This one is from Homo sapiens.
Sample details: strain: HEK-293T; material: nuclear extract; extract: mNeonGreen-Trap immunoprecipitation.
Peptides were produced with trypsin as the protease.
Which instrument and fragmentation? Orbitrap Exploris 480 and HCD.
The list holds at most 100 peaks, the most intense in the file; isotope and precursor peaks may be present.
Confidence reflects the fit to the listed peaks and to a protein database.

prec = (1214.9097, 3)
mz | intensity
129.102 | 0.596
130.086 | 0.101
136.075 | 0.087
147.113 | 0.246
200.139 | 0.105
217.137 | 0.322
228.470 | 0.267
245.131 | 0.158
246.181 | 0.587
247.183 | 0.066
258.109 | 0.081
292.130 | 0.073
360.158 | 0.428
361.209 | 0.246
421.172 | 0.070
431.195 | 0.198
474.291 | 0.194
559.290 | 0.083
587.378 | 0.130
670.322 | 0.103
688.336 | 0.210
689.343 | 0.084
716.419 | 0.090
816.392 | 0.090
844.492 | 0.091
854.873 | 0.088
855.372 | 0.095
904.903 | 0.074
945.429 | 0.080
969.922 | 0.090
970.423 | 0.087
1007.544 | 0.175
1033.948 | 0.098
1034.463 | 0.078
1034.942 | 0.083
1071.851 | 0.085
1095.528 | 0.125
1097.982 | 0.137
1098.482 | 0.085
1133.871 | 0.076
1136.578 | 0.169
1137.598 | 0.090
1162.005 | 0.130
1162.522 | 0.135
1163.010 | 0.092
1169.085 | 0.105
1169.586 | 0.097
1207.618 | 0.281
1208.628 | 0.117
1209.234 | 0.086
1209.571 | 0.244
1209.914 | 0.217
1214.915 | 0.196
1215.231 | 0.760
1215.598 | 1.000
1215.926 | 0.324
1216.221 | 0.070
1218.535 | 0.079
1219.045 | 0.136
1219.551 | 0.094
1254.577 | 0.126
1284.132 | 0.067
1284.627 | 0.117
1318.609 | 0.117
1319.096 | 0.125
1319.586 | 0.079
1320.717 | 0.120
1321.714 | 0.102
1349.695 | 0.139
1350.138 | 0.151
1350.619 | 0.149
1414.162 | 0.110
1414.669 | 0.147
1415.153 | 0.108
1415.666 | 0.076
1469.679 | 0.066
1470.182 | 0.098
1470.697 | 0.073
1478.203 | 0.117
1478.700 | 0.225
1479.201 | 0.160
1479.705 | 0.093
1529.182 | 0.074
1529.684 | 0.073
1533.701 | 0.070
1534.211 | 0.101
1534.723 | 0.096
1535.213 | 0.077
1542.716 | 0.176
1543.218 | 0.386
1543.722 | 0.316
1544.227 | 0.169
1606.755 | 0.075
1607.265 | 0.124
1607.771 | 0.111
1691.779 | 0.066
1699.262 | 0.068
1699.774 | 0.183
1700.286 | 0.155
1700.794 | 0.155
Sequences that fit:
1) MLDAKEQEMTEMRDVMQQQLAEYQELLDVK (prob. 0.99)
Mods: none | Formula: C153H252N40O54S4 | Error: -0.3 ppm | Intensity explained: 70% | Backbone bonds with an ion: 24 of 29 | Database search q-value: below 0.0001 | Precursor neutral mass: 3641.707 Da
Annotated peaks:
ion	m/z
y1	147.11
y2	246.18
y3	361.21
y4	474.29
y5	587.38
y6	716.42
y7	844.49
y8	1007.54
y9	1136.58
y10	1207.62
y11	1320.72
y19^2+	1169.09
y21^2+	1284.13
y23^2+	1414.16
y24^2+	1478.20
y25^2+	1542.72
y26^2+	1606.76
y28^2+	1699.77
b2	245.13
b3	360.16
b4	431.20
b5	559.29
b6	688.34
b7	816.39
b8	945.43
b14^2+	854.87
b16^2+	969.92
b17^2+	1033.95
b18^2+	1097.98
b19^2+	1162.01
b20^2+	1218.54
b22^2+	1318.61
b28^2+	1699.26
y1-18	129.10
y1-17	130.09
y24-17^2+	1469.68
y25-18^2+	1533.70
b6-18	670.32
b20-18^2+	1209.57
a2	217.14
p-17^3+	1209.23
p^3+	1214.92
internal AK	200.14
internal EQ	258.11
internal YQ	292.13
internal EYQ	421.17
Y immonium	136.08
y2 iso1	247.18
b6 iso1	689.34
b14^2+ iso1	855.37
b16^2+ iso1	970.42
b18^2+ iso1	1098.48
y19^2+ iso1	1169.59
y10 iso1	1208.63
b20^2+ iso1	1219.05
b20^2+ iso2	1219.55
y21^2+ iso1	1284.63
y11 iso1	1321.71
y23^2+ iso1	1414.67
y24-17^2+ iso1	1470.18
y24-17^2+ iso2	1470.70
y24^2+ iso1	1478.70
y24^2+ iso2	1479.20
y24^2+ iso3	1479.71
y25-18^2+ iso1	1534.21
y25-18^2+ iso2	1534.72
y25-18^2+ iso3	1535.21
y25^2+ iso1	1543.22
y25^2+ iso2	1543.72
y25^2+ iso3	1544.23
y26^2+ iso1	1607.27
y26^2+ iso2	1607.77
y28^2+ iso1	1700.29
y28^2+ iso2	1700.79